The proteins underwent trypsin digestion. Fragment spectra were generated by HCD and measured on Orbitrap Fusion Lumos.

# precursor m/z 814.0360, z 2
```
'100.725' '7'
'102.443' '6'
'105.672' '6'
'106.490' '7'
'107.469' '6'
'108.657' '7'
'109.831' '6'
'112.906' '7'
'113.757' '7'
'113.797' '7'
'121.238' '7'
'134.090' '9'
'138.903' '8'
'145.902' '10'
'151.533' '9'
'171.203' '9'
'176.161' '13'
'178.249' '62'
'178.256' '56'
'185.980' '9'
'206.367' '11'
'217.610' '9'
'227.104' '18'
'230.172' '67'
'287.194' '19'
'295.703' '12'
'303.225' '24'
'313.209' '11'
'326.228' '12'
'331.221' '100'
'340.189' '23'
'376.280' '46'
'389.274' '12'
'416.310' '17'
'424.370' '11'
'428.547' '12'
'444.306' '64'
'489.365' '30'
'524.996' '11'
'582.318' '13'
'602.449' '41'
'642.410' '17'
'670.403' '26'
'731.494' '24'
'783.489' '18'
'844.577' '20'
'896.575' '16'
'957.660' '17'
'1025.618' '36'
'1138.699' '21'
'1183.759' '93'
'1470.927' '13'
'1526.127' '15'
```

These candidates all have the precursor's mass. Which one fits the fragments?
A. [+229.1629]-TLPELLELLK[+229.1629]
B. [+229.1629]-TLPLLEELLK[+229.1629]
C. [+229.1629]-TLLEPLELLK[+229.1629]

Option A, [+229.1629]-TLPELLELLK[+229.1629].

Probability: 0.99
Peak identities: y1 at 376.280, y2 at 489.365, y3 at 602.449, y4 at 731.494, y5 at 844.577, y6 at 957.660, y8 at 1183.759, b1 at 331.221, b2 at 444.306, b4 at 670.403, b5 at 783.489, b6 at 896.575, b7 at 1025.618, b8 at 1138.699, a1 at 303.225, a2 at 416.310, a4 at 642.410, internal PE at 227.104, internal LPE at 340.189, internal PELLE at 582.318, tag ion at 230.172